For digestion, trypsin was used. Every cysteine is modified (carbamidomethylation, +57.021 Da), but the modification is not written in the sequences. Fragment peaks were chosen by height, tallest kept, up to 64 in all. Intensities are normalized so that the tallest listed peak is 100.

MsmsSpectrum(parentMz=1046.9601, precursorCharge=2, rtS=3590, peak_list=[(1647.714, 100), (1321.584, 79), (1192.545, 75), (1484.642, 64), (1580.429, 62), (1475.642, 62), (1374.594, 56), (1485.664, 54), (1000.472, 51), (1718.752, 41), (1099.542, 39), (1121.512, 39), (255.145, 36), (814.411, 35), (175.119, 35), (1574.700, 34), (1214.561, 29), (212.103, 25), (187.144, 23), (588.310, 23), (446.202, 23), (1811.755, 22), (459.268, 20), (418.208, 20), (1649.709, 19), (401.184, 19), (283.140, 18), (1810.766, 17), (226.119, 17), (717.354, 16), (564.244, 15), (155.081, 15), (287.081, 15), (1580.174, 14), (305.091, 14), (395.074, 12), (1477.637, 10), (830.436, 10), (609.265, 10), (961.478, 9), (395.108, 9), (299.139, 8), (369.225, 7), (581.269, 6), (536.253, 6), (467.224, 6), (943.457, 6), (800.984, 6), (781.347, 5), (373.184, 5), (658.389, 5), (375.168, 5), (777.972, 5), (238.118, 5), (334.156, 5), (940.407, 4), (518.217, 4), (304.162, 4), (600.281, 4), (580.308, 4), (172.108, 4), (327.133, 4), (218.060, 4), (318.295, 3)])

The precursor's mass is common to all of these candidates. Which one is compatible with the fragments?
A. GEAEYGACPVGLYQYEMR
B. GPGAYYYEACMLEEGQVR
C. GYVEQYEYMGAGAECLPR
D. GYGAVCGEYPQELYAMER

Option B. Matched b and y ions per candidate: 1 for A, 17 for B, 1 for C and 3 for D.

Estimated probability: 0.99
Marked peaks: [(175.12, "y1"), (459.27, "y4"), (588.31, "y5"), (717.35, "y6"), (830.44, "y7"), (961.48, "y8"), (1121.51, "y9"), (1192.55, "y10"), (1321.58, "y11"), (1484.64, "y12"), (1647.71, "y13"), (1810.77, "y14"), (155.08, "b2"), (212.10, "b3"), (283.14, "b4"), (446.20, "b5"), (609.27, "b6"), (255.15, "a4"), (418.21, "a5"), (581.27, "a6"), (226.12, "int PGA"), (299.14, "int YY-CO"), (327.13, "int YY"), (1811.76, "y14 iso1")]